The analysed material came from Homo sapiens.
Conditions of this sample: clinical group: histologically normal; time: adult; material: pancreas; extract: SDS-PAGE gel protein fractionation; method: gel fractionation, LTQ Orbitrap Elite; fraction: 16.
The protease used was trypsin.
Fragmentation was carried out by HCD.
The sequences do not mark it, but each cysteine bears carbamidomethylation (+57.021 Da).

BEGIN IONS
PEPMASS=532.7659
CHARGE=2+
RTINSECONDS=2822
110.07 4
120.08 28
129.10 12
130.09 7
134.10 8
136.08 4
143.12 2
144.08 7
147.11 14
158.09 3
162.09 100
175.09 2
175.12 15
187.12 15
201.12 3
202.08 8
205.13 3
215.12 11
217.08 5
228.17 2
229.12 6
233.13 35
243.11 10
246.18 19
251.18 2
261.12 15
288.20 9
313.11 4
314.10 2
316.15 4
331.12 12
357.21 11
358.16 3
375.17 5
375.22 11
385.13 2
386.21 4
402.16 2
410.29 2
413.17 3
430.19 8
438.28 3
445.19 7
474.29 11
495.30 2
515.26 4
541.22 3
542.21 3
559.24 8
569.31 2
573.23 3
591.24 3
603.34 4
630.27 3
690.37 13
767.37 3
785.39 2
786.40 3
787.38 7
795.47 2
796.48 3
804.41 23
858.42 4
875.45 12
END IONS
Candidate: (+42.01)-FANSEVEVK
Reliability: 0.99
Modifications: acetylation on the N-terminus; Formula: C47H73N11O17; Mass error: -1.3 ppm; Bond coverage: 8 of 8; Measured neutral mass: 1063.517 Da
Peak identities:
162.09,a1
233.13,a2
120.08,F immonium
804.41,y7
246.18,y2
261.12,b2
147.11,y1
690.37,y6
129.10,y1-18
875.45,y8
331.12,int. NSE
357.21,y3-18
474.29,y4
375.22,y3
243.11,b2-18
202.08,int. NS
430.19,int. NSEV
130.09,y1-17
787.38,y7-17
445.19,int. SEVE
229.12,int. EV
375.17,b3
217.08,int. SE
603.34,y5
858.42,y8-17
316.15,int. SEV
313.11,int. NSE-18
201.12,int. EV-28
573.23,b5-18
591.24,b5
358.16,int. EVE
786.40,y7-18
402.16,int. ANSE
228.17,y2-18